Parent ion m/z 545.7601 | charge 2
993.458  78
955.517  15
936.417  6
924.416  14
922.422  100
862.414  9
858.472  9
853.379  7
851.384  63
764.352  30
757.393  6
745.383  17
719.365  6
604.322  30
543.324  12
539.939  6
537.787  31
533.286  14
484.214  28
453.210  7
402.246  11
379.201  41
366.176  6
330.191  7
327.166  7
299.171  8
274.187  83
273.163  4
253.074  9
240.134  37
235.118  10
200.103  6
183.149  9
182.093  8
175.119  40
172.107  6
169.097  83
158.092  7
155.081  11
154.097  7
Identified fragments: {"y1+": 175.119, "y2+": 274.187, "y3+": 402.246, "y4+": 533.286, "y5+": 604.322, "y6+": 764.352, "y7+": 851.384, "y8+": 922.422, "y9+": 993.458, "b2+": 169.097, "b3+": 240.134, "b4+": 327.166, "y1-NH3+": 158.092, "a4+": 299.171}
Peptide matches:
1) PAASC[Carbamidomethyl]AMQVR 99%
Molecular formula: C43H75N15O14S2
Calculated monoisotopic mass: 1089.5059 Da
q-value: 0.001
From protein: NADH-quinone oxidoreductase (nuoG, Q5LPS5)
Protein positions: 62-71
Neutral mass: 1089.506 Da
Order not fixed by the main ion series: none

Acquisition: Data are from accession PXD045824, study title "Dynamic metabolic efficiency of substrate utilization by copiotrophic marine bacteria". The study's record names Alteromonas macleodii and Ruegeria pomeroyi DSS-3. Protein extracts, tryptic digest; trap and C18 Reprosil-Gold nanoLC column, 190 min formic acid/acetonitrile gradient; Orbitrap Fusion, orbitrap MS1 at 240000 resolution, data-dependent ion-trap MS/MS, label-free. Proteins were digested with trypsin. The instrument was Orbitrap Fusion.